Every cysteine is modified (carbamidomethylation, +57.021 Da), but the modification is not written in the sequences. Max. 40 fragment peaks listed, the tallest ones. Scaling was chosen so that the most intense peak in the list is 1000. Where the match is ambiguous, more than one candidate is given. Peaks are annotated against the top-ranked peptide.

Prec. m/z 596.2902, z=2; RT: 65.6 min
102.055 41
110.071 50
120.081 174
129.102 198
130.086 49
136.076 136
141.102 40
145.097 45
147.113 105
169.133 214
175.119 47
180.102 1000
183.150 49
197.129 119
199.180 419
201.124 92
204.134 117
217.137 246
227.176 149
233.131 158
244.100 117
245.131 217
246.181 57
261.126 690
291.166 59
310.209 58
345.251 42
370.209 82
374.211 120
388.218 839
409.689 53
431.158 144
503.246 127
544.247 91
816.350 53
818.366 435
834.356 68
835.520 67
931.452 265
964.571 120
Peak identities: 388.218 is y4, 261.126 is b2, 818.366 is y7, 931.452 is y8, 129.102 is y1-H2O, 233.131 is a2, 431.158 is internal-PW(+31.99)D, 503.246 is y5, 374.211 is b3, 197.129 is b2-CH4SO, 204.134 is y2, 147.113 is y1, 370.209 is y4-H2O, 291.166 is y3, 409.689 is y7^2, 130.086 is y1-NH3
Suggested sequence: IM(+15.99)LPW(+31.99)DPSGK
Match confidence: probable
Calculated mass: 1190.5642 Da; Explained intensity: 50%; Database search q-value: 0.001; Observed mass: 1190.566 Da; Residues whose order the peaks leave open: I1-M2, P4-W5

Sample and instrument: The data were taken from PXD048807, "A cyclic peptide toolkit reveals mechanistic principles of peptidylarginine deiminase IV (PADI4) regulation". The sample was sourced from Mus musculus. The sample: strain: E14 mouse embryonic stem cells; material: cell lysate; genotype: stable expression of human PADI4; extract: cyclic peptide pull-down. The protease here was trypsin. Fragmentation was carried out by HCD, with Q Exactive as the instrument.